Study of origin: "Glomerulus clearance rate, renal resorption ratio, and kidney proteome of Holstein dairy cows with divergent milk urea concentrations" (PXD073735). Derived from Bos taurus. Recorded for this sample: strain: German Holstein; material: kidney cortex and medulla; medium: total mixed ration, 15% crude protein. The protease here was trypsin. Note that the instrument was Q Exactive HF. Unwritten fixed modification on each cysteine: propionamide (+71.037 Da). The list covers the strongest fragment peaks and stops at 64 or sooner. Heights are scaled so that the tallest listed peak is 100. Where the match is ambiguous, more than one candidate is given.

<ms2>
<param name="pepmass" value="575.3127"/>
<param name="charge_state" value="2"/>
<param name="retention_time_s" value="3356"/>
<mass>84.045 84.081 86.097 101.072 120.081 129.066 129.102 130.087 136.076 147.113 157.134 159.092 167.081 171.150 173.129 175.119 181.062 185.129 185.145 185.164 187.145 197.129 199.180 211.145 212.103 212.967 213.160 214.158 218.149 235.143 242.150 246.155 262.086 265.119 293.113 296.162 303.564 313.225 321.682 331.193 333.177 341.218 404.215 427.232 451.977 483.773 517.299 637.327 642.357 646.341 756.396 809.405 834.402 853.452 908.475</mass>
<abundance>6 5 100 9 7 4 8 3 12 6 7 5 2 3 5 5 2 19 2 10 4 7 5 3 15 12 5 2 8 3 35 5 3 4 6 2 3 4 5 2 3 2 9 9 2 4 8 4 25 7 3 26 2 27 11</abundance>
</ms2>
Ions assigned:
84.045 immonium E-H2O
84.081 immonium K-NH3
86.097 immonium L/I
101.072 a2
129.066 b2
129.102 y1-H2O
130.087 y1-NH3
136.076 immonium Y
147.113 y1
157.134 int. AL-CO
185.129 int. AL
185.164 int. LV-CO
213.160 int. LV
214.158 a3
218.149 y2
242.150 b3
265.119 int. YE-CO
293.113 int. YE
313.225 a4
333.177 y3
341.218 b4
404.215 y4
517.299 y5
646.341 y6
809.405 y7
908.475 y8
Best hit: GALVYELADAK
Conf.: very strong
Alternative assignments: none in contention
Elemental formula: C52H84N12O17 | Explained intensity: 64% | Precursor neutral mass: 1148.611 Da | Order not fixed by the main ion series: G1-A2